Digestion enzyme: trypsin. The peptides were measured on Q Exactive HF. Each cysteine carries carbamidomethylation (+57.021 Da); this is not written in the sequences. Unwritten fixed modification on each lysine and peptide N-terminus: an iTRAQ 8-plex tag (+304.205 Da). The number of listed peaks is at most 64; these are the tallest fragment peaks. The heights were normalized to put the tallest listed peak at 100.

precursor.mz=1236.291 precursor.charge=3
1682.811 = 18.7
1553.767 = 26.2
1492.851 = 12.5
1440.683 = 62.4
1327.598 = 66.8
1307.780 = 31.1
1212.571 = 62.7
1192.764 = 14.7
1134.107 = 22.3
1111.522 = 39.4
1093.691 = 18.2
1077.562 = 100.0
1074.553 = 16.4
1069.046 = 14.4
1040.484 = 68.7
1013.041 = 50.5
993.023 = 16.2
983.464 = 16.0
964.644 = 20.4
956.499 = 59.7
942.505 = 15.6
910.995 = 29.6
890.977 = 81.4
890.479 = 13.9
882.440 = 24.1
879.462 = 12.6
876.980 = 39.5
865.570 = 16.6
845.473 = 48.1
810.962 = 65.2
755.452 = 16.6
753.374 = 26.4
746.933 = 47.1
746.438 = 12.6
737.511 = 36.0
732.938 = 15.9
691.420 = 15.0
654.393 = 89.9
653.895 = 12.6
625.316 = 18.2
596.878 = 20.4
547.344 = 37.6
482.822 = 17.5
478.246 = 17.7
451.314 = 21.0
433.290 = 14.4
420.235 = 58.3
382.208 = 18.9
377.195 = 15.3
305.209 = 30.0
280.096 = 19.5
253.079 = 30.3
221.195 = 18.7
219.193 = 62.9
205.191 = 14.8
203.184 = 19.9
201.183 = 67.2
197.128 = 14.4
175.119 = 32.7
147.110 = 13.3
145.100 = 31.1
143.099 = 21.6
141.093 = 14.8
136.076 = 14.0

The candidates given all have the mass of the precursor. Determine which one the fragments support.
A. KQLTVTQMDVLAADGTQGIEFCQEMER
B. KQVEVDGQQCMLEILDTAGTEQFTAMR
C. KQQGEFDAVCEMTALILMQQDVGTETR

(B)
Matched ions (b and y): 4 for A, 32 for B and 4 for C.

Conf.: near certain, 99%
Matched peaks: [(175.119, "y1"), (377.195, "y3"), (433.290, "b2²⁺"), (478.246, "y4"), (482.822, "b3²⁺"), (547.344, "b4²⁺"), (596.878, "b5²⁺"), (625.316, "y5"), (654.393, "b6²⁺"), (737.511, "b1"), (746.933, "b8²⁺"), (753.374, "y6"), (810.962, "b9²⁺"), (865.570, "b2"), (890.977, "b10²⁺"), (956.499, "b11²⁺"), (964.644, "b3"), (983.464, "y8"), (1013.041, "b12²⁺"), (1040.484, "y9"), (1069.046, "b13-NH3²⁺"), (1077.562, "b13²⁺"), (1093.691, "b4"), (1111.522, "y10"), (1134.107, "b14²⁺"), (1192.764, "b5"), (1212.571, "y11"), (1307.780, "b6"), (1327.598, "y12"), (1440.683, "y13"), (1492.851, "b8"), (1553.767, "y14"), (1682.811, "y15")]